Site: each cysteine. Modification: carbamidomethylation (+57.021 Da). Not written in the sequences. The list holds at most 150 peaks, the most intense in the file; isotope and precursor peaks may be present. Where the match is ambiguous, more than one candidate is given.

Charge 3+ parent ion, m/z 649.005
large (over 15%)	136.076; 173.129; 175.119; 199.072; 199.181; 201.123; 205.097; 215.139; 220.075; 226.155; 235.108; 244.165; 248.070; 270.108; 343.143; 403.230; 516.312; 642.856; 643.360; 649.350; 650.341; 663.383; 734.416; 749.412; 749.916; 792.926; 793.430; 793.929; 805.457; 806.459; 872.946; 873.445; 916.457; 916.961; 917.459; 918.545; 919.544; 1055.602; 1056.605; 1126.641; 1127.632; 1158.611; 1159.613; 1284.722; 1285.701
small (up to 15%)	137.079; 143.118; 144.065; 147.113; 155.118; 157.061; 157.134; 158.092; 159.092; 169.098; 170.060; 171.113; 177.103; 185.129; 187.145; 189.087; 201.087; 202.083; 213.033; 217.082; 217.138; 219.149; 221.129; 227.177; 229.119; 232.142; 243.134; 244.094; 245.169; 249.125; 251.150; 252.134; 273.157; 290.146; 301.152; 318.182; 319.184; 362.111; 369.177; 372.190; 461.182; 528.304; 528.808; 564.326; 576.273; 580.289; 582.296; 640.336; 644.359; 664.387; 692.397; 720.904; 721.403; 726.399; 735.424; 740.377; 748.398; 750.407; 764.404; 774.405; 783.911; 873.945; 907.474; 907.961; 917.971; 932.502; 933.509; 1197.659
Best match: ISCSGGVSAAHLAAFLIDR
Reliability: 0.99
Mods: only the fixed ones | Molecular formula: C84H137N25O26S | Calculated mass: 1943.9887 Da | Matched intensity: 66% | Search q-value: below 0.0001 | Taxon: Paracoccus denitrificans | Order not shown by the fragments: none
Peak annotations: 175.119 (y1), 805.457 (y7), 918.545 (y8), 793.430 (y16^2 M+1), 792.926 (y16^2), 749.412 (y15^2), 173.129 (a2), 201.123 (b2), 749.916 (y15^2 M+1), 916.961 (y18^2 M+1), 1055.602 (y9), 916.457 (y18^2), 1056.605 (y9 M+1), 1284.722 (y12), 734.416 (y6), 1126.641 (y10), 343.143 (b3-H2O), 248.070 (int(SC)), 663.383 (y5), 919.544 (y8 M+1), 642.856 (y12^2), 873.445 (y17^2 M+1), 806.459 (y7 M+1), 793.929 (y16^2 M+2), 403.230 (y3), 917.459 (y18^2 M+2), 643.360 (y12^2 M+1), 220.075 (int(SC-CO)), 516.312 (y4), 199.181 (int(LI-CO)), 872.946 (y17^2), 1197.659 (y11), 157.134 (int(LA-CO)), 251.150 (int(HL)), 720.904 (y14^2), 735.424 (y6 M+1), 528.808 (y9^2 M+1), 290.146 (y2), 362.111 (int(CSGG)), 664.387 (y5 M+1), 692.397 (y13^2), 301.152 (int(SGGV)), 528.304 (y9^2), 783.911 (y16-H2O^2), 873.945 (y17^2 M+2), 185.129 (int(LA)), 582.296 (y17^3), 227.177 (int(LI)), 202.083 (int(SGG)), 721.403 (y14^2 M+1), 158.092 (y1-NH3), 229.119 (int(ID))

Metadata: This one is from Paracoccus denitrificans PD1222. For digestion, trypsin was used. Data were collected on Q Exactive.